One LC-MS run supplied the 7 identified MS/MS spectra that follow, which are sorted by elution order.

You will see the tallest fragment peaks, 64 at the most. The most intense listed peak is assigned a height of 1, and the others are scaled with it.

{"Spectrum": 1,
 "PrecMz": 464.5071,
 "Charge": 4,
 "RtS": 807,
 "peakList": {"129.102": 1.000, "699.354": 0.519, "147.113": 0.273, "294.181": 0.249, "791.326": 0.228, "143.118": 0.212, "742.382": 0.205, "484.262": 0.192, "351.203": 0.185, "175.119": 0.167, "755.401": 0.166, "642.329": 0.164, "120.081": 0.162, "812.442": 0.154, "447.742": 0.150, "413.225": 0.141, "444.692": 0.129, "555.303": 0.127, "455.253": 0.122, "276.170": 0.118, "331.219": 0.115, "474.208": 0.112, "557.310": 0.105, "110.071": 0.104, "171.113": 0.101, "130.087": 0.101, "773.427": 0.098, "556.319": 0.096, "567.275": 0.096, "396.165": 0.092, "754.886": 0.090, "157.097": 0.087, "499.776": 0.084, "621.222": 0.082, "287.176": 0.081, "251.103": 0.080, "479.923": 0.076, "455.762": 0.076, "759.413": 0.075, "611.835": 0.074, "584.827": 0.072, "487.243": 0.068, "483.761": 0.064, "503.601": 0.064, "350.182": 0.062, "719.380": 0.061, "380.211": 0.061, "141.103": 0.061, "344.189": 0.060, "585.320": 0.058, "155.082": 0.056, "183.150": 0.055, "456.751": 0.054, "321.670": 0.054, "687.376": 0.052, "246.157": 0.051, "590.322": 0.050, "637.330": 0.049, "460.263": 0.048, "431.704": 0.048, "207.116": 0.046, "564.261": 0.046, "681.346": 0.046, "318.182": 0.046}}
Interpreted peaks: y(1) at 147.113; y(6) at 590.322; y(7) at 687.376; y(7)(2+) at 344.189; b(8)(2+) at 499.776; b(9)(2+) at 556.319; b(10)(2+) at 584.827; b(13)(2+) at 719.380; b(13)(3+) at 479.923; b(14)(2+) at 754.886; b(14)(3+) at 503.601; y(1)-18 at 129.102; y(1)-17 at 130.087
Call: LDRERAEKLGPGDALSK 90%
Mass error: +1.8 ppm
Cleavages seen: 7 of 16
Probable second peptide in the scan: GVCQHHDLGPLGSAAHTR, charge 4, m/z 464.73; its peaks: b(2) at 157.097; y(1) at 175.119; y(2) at 276.170; y(3) at 413.225; y(4) at 484.262; y(5) at 555.303; y(7) at 699.354; y(8) at 812.442

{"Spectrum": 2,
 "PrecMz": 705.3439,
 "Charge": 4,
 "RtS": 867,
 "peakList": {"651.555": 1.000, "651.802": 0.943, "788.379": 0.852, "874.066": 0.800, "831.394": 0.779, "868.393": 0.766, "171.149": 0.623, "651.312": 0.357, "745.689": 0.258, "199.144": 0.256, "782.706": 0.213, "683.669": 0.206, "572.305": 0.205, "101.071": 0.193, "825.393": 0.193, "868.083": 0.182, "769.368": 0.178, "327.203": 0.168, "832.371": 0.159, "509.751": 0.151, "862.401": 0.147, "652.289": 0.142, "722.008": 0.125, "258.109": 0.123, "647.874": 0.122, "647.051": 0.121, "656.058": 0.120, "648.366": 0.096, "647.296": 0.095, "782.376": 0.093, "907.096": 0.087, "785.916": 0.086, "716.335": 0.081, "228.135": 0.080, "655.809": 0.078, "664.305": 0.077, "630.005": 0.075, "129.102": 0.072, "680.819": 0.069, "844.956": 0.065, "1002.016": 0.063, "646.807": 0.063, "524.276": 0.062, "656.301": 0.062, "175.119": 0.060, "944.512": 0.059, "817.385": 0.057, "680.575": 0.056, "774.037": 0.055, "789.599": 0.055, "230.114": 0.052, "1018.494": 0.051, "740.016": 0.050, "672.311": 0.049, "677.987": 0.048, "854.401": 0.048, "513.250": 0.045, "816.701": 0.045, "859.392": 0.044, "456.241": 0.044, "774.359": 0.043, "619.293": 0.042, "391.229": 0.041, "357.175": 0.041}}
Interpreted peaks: y(1) at 175.119; y(9)(2+) at 572.305; y(13)(2+) at 785.916; y(13)(3+) at 524.276; y(17)(3+) at 683.669; y(18)(3+) at 722.008; y(19)(3+) at 745.689; y(20)(3+) at 769.368; y(21)(3+) at 788.379; y(22)(3+) at 831.394; y(23)(3+) at 874.066; y(23)(4+) at 655.809; y(24)(3+) at 907.096; y(24)(4+) at 680.575; b(2) at 199.144; b(3) at 327.203; b(4) at 456.241; y(6)-18 at 716.335; a(2) at 171.149; int(VQ) at 228.135; int(QE-28) at 230.114; int(QE) at 258.109; int(VQE) at 357.175; immonium Q at 101.071; y(23)(4+)+i at 656.058
Call: VVQEGAADFSEDAAREPRRTNESQR 90%
Mass error: +2.7 ppm
Cleavages seen: 11 of 24

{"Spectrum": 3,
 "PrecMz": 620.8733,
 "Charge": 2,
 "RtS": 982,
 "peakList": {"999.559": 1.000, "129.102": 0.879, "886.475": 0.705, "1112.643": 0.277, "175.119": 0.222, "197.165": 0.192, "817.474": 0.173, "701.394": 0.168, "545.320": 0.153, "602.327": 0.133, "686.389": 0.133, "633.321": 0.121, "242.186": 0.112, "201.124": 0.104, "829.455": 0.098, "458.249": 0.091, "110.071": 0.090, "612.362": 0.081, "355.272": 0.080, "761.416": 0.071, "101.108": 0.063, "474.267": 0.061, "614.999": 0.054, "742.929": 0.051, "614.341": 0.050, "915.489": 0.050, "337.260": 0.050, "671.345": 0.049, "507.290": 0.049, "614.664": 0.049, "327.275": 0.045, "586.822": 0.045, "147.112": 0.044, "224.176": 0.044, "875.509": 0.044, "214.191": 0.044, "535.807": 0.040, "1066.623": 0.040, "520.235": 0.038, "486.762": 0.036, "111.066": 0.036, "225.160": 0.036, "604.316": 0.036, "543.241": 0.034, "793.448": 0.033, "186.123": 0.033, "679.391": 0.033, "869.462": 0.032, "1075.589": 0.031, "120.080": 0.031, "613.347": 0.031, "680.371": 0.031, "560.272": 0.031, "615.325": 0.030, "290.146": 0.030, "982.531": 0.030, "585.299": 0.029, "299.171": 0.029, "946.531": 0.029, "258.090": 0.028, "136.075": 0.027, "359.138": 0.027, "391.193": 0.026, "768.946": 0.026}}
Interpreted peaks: y(1) at 175.119; y(2) at 290.146; y(4) at 474.267; y(5) at 602.327; y(6) at 701.394; y(7) at 829.455; y(8) at 886.475; y(9) at 999.559; y(10) at 1112.643; b(2) at 242.186; b(3) at 355.272; b(10) at 1066.623; y(5)-17 at 585.299; y(9)-17 at 982.531; b(2)-18 at 224.176; b(2)-17 at 225.160; b(3)-18 at 337.260; a(1) at 101.108; a(2) at 214.191; a(3) at 327.275; parent-17(2+) at 612.362; int(IGQ) at 299.171
Call: KIIGQVQAIDR 99%
Mass error: +1.7 ppm
Cleavages seen: 9 of 10
Probable second peptide in the scan: REQEKIEALKLESER, charge 3, m/z 620.01; its peaks: y(3) at 391.193; y(4) at 520.235; y(5) at 633.321; b(5) at 671.345; y(6) at 761.416

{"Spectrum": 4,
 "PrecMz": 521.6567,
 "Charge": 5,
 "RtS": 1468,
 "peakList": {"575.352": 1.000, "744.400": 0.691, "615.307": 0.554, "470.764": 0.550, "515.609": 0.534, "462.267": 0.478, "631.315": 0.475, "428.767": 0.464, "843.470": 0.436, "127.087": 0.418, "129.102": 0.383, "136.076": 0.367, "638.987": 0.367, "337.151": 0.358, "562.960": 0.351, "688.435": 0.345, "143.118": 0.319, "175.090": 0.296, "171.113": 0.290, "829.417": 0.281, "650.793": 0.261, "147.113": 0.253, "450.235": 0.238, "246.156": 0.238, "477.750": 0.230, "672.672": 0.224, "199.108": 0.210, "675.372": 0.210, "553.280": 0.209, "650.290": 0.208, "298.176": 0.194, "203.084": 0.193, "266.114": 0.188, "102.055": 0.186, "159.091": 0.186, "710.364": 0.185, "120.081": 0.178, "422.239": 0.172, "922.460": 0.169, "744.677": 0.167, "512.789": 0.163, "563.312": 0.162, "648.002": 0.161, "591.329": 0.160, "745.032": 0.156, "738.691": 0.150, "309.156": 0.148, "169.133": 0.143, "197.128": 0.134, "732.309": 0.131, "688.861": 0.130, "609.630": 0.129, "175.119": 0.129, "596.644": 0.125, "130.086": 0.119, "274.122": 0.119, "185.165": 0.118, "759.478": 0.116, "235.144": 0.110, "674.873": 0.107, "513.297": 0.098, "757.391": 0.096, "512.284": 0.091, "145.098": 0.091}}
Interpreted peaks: y(1) at 147.113; y(11)(2+) at 688.861; y(12)(2+) at 757.391; y(14)(2+) at 829.417; y(14)(3+) at 553.280; y(15)(2+) at 922.460; y(15)(3+) at 615.307; y(16)(3+) at 638.987; y(17)(3+) at 672.672; b(2) at 203.084; b(3) at 274.122; y(1)-18 at 129.102; y(1)-17 at 130.086; a(2) at 175.090; int(PSL) at 298.176; immonium E at 102.055; immonium F at 120.081; immonium W at 159.091
Call: AMAVSETAWGSHKNRPSLEEFEK 90%
Mass error: +1.3 ppm
Cleavages seen: 9 of 22

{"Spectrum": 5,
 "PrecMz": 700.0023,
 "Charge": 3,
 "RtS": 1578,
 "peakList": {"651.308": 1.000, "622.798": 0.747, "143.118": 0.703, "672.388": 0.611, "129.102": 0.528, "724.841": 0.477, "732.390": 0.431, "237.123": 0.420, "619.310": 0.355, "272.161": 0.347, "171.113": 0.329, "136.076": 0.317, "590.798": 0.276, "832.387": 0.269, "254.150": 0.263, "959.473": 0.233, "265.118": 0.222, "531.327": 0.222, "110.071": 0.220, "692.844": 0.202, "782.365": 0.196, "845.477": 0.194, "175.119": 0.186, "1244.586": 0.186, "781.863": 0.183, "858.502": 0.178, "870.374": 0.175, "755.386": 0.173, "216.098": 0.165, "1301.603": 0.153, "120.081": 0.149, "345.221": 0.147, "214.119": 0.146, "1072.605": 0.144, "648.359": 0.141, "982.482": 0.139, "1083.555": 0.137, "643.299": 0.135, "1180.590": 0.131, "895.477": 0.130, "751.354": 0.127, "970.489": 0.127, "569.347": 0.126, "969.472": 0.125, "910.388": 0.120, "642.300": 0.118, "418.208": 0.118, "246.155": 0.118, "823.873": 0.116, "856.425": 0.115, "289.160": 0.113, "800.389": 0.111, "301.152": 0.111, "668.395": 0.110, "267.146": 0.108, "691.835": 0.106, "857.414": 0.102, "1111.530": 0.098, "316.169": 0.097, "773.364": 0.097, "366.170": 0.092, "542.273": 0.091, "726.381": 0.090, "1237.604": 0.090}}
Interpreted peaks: y(1) at 175.119; y(2) at 246.155; y(3) at 345.221; y(5) at 531.327; y(9) at 959.473; y(12) at 1244.586; y(12)(2+) at 622.798; y(13) at 1301.603; y(13)(2+) at 651.308; y(14)(2+) at 724.841; y(15)(2+) at 781.863; y(16)(2+) at 832.387; y(18)(3+) at 643.299; b(2) at 171.113; b(3) at 272.161; y(9)-64 at 895.477; y(12)-64 at 1180.590; y(12)-64(2+) at 590.798; y(13)-64 at 1237.604; y(13)-64(2+) at 619.310; y(13)-18(2+) at 642.300; y(14)-64(2+) at 692.844; y(16)-64(2+) at 800.389; y(16)-17(2+) at 823.873; b(3)-18 at 254.150; a(2) at 143.118; int(TN) at 216.098; int(TY-28) at 237.123; int(TY) at 265.118; immonium H at 110.071; immonium F at 120.081; immonium Y at 136.076; y(15)(2+)+i at 782.365
Call: GITYTNFGPGMSM(ox)GHSVVAR 98%
Mass error: +3.8 ppm
Cleavages seen: 12 of 19

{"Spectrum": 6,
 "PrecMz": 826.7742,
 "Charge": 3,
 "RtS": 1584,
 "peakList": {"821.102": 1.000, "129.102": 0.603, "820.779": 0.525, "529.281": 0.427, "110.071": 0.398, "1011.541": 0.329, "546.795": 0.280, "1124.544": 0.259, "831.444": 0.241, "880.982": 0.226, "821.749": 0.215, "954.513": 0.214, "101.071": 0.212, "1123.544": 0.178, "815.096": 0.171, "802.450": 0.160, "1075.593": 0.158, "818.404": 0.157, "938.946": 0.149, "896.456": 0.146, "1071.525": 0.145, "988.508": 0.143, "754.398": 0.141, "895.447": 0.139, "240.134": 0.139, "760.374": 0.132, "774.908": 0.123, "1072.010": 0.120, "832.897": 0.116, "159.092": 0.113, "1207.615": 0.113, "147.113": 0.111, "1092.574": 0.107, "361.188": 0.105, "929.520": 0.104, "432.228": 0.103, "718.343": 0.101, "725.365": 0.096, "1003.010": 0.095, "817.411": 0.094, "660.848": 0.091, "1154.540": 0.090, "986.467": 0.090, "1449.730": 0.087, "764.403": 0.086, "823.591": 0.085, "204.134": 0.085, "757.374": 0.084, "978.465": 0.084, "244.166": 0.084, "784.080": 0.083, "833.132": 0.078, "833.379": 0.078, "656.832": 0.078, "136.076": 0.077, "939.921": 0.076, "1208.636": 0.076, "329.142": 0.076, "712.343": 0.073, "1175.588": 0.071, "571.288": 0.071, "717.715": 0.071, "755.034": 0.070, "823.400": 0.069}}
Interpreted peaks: y(1) at 147.113; y(8) at 929.520; y(9) at 1092.574; y(9)(2+) at 546.795; y(10) at 1207.615; y(11)(2+) at 660.848; y(12) at 1449.730; y(12)(2+) at 725.365; y(13)(2+) at 774.908; y(14)(2+) at 831.444; y(15)(2+) at 880.982; y(16)(2+) at 954.513; y(17)(2+) at 1011.541; y(18)(2+) at 1075.593; b(3) at 329.142; b(5) at 571.288; b(6) at 718.343; b(7) at 817.411; y(1)-18 at 129.102; y(17)-17(2+) at 1003.010; parent-18(3+) at 820.779; parent-17(3+) at 821.102; int(NFV) at 361.188; immonium Q at 101.071; immonium Y at 136.076
Call: EAQKNFVLVELDYPRGKEQSK 99%
Mass error: +3.8 ppm
Cleavages seen: 12 of 20
Probable second peptide in the scan: SLQGLHQMPMPPMGK, charge 2, m/z 826.41; its peaks: y(2) at 204.134; y(4) at 432.228; y(5) at 529.281; y(7) at 757.374; b(7) at 764.403; b(8) at 895.447; b(10) at 1123.544

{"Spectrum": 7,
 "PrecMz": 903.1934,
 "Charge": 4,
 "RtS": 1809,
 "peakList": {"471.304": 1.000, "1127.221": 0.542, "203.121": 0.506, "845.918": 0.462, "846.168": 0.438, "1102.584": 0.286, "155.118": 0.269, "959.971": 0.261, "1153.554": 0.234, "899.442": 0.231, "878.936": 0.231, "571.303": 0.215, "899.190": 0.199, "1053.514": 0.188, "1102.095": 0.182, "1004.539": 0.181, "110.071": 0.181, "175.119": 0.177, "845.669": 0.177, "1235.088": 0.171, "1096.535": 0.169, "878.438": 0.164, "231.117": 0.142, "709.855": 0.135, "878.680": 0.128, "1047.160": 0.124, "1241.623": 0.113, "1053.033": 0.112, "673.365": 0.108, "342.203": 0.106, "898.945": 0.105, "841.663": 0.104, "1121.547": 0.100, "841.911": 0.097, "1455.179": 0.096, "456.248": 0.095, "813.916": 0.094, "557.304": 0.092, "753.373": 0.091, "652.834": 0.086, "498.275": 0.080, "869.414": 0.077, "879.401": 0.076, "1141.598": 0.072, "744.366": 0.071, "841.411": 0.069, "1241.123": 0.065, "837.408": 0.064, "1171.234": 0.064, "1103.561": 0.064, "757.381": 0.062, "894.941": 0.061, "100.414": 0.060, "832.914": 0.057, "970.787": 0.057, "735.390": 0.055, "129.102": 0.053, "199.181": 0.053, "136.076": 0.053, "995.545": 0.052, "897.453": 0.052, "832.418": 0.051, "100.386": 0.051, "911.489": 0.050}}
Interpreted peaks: y(1) at 175.119; y(4) at 471.304; y(6) at 673.365; y(13)(2+) at 757.381; y(14)(2+) at 813.916; y(15)(2+) at 878.438; y(16)(2+) at 959.971; y(18)(2+) at 1096.535; y(19)(2+) at 1153.554; y(20)(2+) at 1235.088; y(21)(3+) at 869.414; y(27)(3+) at 1127.221; y(27)(4+) at 845.669; b(2) at 231.117; b(8) at 1004.539; b(9) at 1141.598; b(9)(2+) at 571.303; b(10)(2+) at 652.834; b(11)(2+) at 709.855; b(12)(2+) at 753.373; b(25)(3+) at 1047.160; b(12)-18(2+) at 744.366; b(13)-18(2+) at 837.408; a(2) at 203.121; parent-17(4+) at 898.945; int(NINR) at 498.275; immonium H at 110.071; immonium Y at 136.076; y(27)(4+)+i at 845.918; y(27)(4+)+2i at 846.168; y(15)(2+)+i at 878.936; parent-17(4+)+i at 899.190; parent-17(4+)+2i at 899.442
Call: VMPYRPFIHYNSWYELNINRNNDSDPAKR 90%
Mass error: +2.0 ppm
Cleavages seen: 13 of 28

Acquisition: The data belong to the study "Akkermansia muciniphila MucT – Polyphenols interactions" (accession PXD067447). Organism(s): Akkermansia muciniphila ATCC BAA-835. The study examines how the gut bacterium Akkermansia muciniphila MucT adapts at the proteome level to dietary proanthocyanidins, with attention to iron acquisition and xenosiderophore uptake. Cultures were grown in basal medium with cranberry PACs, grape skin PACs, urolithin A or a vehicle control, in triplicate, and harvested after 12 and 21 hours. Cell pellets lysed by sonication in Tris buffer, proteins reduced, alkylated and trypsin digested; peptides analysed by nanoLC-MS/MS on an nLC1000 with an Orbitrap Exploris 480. The sample: strain: MucT (ATCC BAA-835); material: cells; medium: basal medium; treatment: vehicle control; time: 21 h. Proteins were subjected to digestion with trypsin. Instrument = Orbitrap Exploris 480; fragmentation = HCD.